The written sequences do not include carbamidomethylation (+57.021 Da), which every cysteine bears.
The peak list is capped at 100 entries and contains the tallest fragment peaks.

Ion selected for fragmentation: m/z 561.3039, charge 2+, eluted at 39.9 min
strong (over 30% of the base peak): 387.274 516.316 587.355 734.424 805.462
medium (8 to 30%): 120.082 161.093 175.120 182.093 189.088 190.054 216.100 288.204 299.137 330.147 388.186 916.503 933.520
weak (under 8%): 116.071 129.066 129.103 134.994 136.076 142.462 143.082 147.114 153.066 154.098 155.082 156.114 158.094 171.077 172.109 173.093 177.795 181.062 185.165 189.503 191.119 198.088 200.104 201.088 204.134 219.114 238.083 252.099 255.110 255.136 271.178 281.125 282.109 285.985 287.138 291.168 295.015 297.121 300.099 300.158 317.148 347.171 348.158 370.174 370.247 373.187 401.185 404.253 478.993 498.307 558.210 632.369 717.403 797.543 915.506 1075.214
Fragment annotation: [(734.424, "y6"), (805.462, "y7"), (587.355, "y5"), (516.316, "y4"), (387.274, "y3"), (175.120, "y1"), (933.520, "y8"), (120.082, "F immonium"), (916.503, "y8-NH3"), (161.093, "a2"), (288.204, "y2"), (189.088, "b2"), (216.100, "SQ internal"), (330.147, "FAE-H2O internal"), (299.137, "b3-H2O"), (388.186, "b4"), (317.148, "b3"), (171.077, "b2-H2O"), (200.104, "QA internal"), (201.088, "AE internal"), (271.178, "y2-NH3"), (219.114, "AF internal"), (370.174, "b4-H2O"), (370.247, "y3-NH3"), (300.158, "AEV internal"), (191.119, "AF-CO internal"), (172.109, "QA-CO internal"), (717.403, "y6-NH3"), (158.094, "y1-NH3"), (287.138, "SQA internal"), (915.506, "y8-H2O"), (498.307, "y4-H2O"), (348.158, "FAE internal"), (173.093, "AE-CO internal"), (347.171, "QAF internal"), (198.088, "SQ-H2O internal")]
ID: TSQAFAEVLR
Assignment confidence: firm
Other candidates: none close
Elemental formula: C49H80N14O16 | Calculated mass: 1120.5877 Da | Precursor mass error: +5.0 ppm | Intensity explained: 83% | Cleavages seen: 8 of 9 | Protein: GTP-binding protein 8 (GTPBP8, Q8N3Z3) | Protein positions: 29-38 | Observed mass: 1120.593 Da

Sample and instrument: The material is from Homo sapiens. Fragmented by HCD.